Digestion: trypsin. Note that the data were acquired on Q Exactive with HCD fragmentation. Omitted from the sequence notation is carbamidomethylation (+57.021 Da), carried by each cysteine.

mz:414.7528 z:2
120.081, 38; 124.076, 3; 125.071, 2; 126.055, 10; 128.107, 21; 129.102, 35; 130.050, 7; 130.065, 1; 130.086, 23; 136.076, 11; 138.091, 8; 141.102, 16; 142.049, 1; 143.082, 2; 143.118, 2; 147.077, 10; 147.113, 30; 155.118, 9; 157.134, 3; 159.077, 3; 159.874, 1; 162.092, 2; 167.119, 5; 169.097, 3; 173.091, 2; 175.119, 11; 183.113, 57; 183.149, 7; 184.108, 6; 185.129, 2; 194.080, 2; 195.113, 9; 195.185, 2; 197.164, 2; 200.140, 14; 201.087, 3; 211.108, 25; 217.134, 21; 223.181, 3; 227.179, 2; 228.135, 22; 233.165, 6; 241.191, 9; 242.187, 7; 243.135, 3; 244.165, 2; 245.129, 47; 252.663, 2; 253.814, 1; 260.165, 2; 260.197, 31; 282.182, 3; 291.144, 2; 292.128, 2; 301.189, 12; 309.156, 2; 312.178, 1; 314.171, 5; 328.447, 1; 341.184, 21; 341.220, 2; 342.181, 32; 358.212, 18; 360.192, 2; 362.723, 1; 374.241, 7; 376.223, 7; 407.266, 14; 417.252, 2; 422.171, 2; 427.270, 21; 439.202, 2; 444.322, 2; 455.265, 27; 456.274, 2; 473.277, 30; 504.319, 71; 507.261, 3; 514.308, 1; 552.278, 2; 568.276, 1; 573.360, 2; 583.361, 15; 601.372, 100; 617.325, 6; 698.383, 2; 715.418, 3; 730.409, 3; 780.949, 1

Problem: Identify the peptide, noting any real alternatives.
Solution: INPPFLK, secure

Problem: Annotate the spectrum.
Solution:
  147.113 y(1)
  260.197 y(2)
  407.266 y(3)
  504.319 y(4)
  252.663 y(4)++
  601.372 y(5)
  301.189 y(5)++
  715.418 y(6)
  358.212 y(6)++
  228.135 b(2)
  129.102 y(1)-H2O
  130.086 y(1)-NH3
  242.187 y(2)-H2O
  698.383 y(6)-NH3
  211.108 b(2)-NH3
  552.278 b(5)-NH3
  200.140 a(2)
  167.119 int PP-CO
  195.113 int PP
  217.134 int PF-CO
  245.129 int PF
  309.156 int NPP
  342.181 int PPF
  455.265 int PPFL
  120.081 imm. F

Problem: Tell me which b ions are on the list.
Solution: b2.

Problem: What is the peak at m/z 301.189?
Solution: Identity of m/z 301.189: y(5)++ - the last 5 residues (PPFLK), charge 2+.

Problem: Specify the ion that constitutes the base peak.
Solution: Peak m/z 601.372 -> y(5): the last 5 residues (PPFLK), charge 1+.

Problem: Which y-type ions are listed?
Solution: y1, y2, y3, y4, y5 and y6.